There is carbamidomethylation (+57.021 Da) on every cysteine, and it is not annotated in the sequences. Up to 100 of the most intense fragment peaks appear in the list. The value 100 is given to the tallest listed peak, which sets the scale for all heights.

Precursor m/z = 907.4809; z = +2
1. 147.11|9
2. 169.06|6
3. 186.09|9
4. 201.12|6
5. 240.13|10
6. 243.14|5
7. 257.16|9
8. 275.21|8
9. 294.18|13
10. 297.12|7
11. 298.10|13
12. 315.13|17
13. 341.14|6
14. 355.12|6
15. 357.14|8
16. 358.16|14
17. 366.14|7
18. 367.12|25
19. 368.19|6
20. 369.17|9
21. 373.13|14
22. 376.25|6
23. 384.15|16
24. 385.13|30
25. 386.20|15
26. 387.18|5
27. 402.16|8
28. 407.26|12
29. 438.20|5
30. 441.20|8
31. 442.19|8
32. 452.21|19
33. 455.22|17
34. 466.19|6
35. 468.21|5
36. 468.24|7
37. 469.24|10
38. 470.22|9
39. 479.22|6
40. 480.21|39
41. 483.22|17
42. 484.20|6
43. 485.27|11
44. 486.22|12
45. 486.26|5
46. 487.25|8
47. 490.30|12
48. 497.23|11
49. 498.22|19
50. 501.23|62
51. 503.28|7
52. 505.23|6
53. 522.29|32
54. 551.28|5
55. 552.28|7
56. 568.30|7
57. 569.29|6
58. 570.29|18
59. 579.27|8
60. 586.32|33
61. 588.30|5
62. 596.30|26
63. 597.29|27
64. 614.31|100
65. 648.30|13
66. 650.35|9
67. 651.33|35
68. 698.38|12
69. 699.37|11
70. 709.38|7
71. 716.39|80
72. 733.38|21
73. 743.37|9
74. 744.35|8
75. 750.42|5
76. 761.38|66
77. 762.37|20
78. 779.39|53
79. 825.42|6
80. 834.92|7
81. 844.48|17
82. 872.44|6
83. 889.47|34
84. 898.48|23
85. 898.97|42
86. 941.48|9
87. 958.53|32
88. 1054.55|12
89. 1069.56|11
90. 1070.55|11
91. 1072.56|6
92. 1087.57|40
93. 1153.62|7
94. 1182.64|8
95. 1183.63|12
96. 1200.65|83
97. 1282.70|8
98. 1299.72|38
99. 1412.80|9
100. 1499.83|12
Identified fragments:
ion	m/z
y1+	147.11
y2+	275.21
y3+	376.25
y4+	490.30
y6+	716.39
y7+	844.48
y8+	958.53
y9+	1087.57
y10+	1200.65
y11+	1299.72
y12+	1412.80
y13+	1499.83
y13++	750.42
b2+	186.09
b3+	315.13
b4+	402.16
b6+	614.31
y6-H2O+	698.38
y6-NH3+	699.37
y9-H2O+	1069.56
y10-H2O+	1182.64
y10-NH3+	1183.63
y11-NH3+	1282.70
b2-NH3+	169.06
b3-H2O+	297.12
b3-NH3+	298.10
b4-H2O+	384.15
b4-NH3+	385.13
b5-H2O+	497.23
b5-NH3+	498.22
b6-H2O+	596.30
b6-NH3+	597.29
b7-H2O+	709.38
b14-H2O++	761.38
b15-H2O++	825.42
a6+	586.32
parent-H2O++	898.48
parent-NH3++	898.97
SL internal	201.12
NK internal	243.14
PEN internal	341.14
GESL internal	387.18
PENT internal	442.19
ENKP internal	469.24
LENK internal	485.27
PENTK internal	570.29
y9-H2O+ isotope	1070.55
Interpretation: QGESLVLENKPENTKK
How sure: 99%
Other possibilities: none
Calculated monoisotopic mass: 1812.9581 Da | Precursor mass error: -6.0 ppm | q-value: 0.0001 | Measured neutral mass: 1812.947 Da | Residues whose order the peaks leave open: Q1-G2, P11-E12

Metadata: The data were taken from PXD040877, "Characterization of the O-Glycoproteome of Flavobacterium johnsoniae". Derived from Flavobacterium johnsoniae UW101. Sample details: strain: UW101; material: soluble fraction; extract: SDS-PAGE gel bands, trypsin digest. The digest was prepared with trypsin. Note that the instrument was Orbitrap Fusion Lumos.